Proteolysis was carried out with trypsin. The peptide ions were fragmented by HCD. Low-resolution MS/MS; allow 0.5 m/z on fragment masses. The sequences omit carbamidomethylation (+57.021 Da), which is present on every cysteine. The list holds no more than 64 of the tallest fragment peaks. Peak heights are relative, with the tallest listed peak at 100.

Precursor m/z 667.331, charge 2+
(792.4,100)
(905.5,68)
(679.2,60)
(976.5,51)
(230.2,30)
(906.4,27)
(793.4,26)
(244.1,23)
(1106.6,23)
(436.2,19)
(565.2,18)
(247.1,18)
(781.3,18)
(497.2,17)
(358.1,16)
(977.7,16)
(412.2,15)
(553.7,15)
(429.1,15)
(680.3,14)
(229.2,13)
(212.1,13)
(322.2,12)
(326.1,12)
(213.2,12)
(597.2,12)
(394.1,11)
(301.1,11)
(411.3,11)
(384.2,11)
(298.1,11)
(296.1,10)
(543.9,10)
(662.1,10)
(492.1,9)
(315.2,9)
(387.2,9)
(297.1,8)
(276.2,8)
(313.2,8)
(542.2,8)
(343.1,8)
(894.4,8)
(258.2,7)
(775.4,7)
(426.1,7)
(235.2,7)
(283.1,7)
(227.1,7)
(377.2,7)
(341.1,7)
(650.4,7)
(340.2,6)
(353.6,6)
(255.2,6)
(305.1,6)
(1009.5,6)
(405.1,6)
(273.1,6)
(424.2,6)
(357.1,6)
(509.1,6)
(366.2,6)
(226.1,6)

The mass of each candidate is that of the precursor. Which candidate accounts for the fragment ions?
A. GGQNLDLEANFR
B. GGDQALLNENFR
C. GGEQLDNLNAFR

Answer: B

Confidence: 99%
Peak annotations:
| m/z | ion |
|---|---|
| 212.1 | b3-H2O |
| 230.2 | b3 |
| 305.1 | y2-NH3 |
| 322.2 | y2 |
| 340.2 | b4-H2O |
| 341.1 | b4-NH3 |
| 358.1 | b4 |
| 412.2 | b5-NH3 |
| 429.1 | b5 |
| 436.2 | y3 |
| 542.2 | b6 |
| 565.2 | y4 |
| 679.2 | y5 |
| 680.3 | y5 isotope |
| 775.4 | y6-NH3 |
| 792.4 | y6 |
| 793.4 | y6 isotope |
| 905.5 | y7 |
| 906.4 | y7 isotope |
| 976.5 | y8 |
| 977.7 | y8 isotope |